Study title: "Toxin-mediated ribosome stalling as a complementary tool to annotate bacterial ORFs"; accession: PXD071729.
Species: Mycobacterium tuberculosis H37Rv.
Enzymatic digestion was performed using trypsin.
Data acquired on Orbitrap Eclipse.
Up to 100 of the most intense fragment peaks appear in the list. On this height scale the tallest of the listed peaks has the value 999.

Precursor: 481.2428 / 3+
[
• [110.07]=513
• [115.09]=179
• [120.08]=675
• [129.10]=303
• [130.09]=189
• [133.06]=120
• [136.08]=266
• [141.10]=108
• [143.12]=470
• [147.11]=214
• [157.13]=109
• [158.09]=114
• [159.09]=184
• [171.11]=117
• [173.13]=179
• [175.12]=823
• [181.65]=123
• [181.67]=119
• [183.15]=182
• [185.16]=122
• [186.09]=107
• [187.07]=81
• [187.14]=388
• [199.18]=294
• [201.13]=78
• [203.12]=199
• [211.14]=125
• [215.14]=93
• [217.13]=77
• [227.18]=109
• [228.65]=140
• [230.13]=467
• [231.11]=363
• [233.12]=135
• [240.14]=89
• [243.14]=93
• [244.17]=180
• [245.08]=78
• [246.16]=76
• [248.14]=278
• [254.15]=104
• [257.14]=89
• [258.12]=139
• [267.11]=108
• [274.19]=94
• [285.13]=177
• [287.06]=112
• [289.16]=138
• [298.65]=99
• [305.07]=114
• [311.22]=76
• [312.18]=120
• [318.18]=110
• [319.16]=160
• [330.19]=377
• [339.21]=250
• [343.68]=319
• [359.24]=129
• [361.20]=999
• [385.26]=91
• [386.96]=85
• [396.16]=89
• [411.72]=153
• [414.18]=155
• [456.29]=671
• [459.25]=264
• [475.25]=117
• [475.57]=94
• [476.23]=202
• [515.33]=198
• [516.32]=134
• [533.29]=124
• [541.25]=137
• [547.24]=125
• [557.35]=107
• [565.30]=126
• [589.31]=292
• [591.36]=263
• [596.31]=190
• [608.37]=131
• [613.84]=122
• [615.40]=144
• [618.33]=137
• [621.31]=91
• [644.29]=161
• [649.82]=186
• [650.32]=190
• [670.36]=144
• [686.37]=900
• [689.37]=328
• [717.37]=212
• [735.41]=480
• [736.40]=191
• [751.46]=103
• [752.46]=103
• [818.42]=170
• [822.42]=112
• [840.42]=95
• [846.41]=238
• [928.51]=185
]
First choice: RLVTSC[Carbamidomethyl]EHFHR (confidence 98%)
Modifications: carbamidomethylation on C6 | Elemental formula: C61H96N22O17S | Calculated mass: 1440.7045 Da | Intensity explained: 20% | Backbone bonds with an ion: 6 of 10 | From protein: Uncharacterized protein Rv2411c (Rv2411c, P9WLA9) | Position in protein: 144-154 | Taxon: Mycobacterium tuberculosis | Observed mass: 1440.707 Da | Stretches of unproven order: R1-S5
Fragment matches: 175.12 (y1), 120.08 (imm(F)), 110.07 (imm(H)), 230.13 (y3 2+), 459.25 (y3), 846.41 (b7), 717.37 (b6), 596.31 (y4), 818.42 (a7), 312.18 (y2), 158.09 (y1-NH3), 557.35 (b5), 298.65 (y4 2+), 475.57 (parent-NH3 3+)